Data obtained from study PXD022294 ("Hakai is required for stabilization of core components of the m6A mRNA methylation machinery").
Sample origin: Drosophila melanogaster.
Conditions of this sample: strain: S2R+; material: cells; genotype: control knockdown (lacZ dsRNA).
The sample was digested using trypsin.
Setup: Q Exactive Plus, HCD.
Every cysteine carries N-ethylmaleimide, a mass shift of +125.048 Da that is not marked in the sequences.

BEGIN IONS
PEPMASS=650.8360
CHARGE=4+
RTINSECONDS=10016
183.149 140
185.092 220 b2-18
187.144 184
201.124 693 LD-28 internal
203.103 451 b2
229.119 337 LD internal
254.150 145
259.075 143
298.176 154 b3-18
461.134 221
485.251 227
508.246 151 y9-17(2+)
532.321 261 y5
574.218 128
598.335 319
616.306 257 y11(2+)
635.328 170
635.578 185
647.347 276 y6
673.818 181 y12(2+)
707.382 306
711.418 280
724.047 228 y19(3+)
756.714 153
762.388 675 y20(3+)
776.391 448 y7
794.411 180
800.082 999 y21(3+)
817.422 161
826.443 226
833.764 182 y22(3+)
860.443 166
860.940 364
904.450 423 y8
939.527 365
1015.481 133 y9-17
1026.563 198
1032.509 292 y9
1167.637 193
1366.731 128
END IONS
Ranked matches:
#1 TTLDELRAQLLDAQQQEDAASKR (99%)
Modifications: none | Chemical formula: C107H182N34O41 | Precursor mass error: -2.0 ppm | Matched intensity: 58% | Backbone bonds with an ion: 11 of 22 | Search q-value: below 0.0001 | From protein: EG:BACR25B3.9 protein (Klp3A, Q9XZ29) | Protein's organism: Drosophila melanogaster | Observed mass: 2599.315 Da | Residues whose order the peaks leave open: E5-L11, A13-Q14, A19-R23
Likely co-fragmented peptide: EM[Oxidation]SDLIIYFR, charge 2, m/z 651.82; its peaks: 485.251 (y3) | 598.335 (y4) | 711.418 (y5) | 939.527 (y7) | 1026.563 (y8)